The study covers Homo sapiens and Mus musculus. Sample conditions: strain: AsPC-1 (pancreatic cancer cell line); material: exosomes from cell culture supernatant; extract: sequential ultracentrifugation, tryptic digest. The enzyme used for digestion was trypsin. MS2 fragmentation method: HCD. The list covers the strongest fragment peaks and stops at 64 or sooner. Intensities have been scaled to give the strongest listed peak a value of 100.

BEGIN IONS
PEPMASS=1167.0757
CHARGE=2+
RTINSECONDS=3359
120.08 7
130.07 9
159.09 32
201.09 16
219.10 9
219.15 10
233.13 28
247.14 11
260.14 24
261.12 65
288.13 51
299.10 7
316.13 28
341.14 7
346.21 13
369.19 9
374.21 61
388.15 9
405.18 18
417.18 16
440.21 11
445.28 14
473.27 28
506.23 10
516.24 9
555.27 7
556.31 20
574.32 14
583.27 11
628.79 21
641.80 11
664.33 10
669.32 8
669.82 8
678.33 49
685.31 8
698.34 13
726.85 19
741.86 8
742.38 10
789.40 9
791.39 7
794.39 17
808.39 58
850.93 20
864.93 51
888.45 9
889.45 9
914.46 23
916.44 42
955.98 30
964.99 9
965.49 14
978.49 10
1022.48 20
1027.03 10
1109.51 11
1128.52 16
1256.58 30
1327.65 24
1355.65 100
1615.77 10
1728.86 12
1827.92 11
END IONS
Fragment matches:
Imm-F	120.08
Imm-W	159.09
y2-H2O+	201.09
y2+	219.10
a2+	219.15
internal-PY-CO	233.13
b2+	247.14
internal-TW-CO	260.14
internal-PY	261.12
internal-TW	288.13
internal-WE	316.13
internal-PDQ	341.14
internal-PYI	374.21
y3+	405.18
internal-TWE	417.18
internal-PDQV	440.21
internal-VPYI	473.27
y4+	506.23
internal-VTWE	516.24
internal-PYIVT	574.32
internal-PGPHGH	583.27
b12++	628.79
b13-H2O++	669.32
b13-NH3++	669.82
b13++	678.33
b14++	726.85
b15++	808.39
b16++	864.93
a9+	888.45
a9+ iso1	889.45
b17++	914.46
b9+	916.44
b18-H2O++	955.98
b18++	964.99
b18++ iso1	965.49
y8+	978.49
b11+	1128.52
b12+	1256.58
a13+	1327.65
b13+	1355.65
b15+	1615.77
b16+	1728.86
b17+	1827.92
Best match: VFSPGPHGHPDQVPYIVTWEA, 0.99
Error: +3.9 ppm | Explained intensity: 81% | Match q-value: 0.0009 | Stretches of unproven order: V1-F2, S3-H9, P10-D11, E20-A21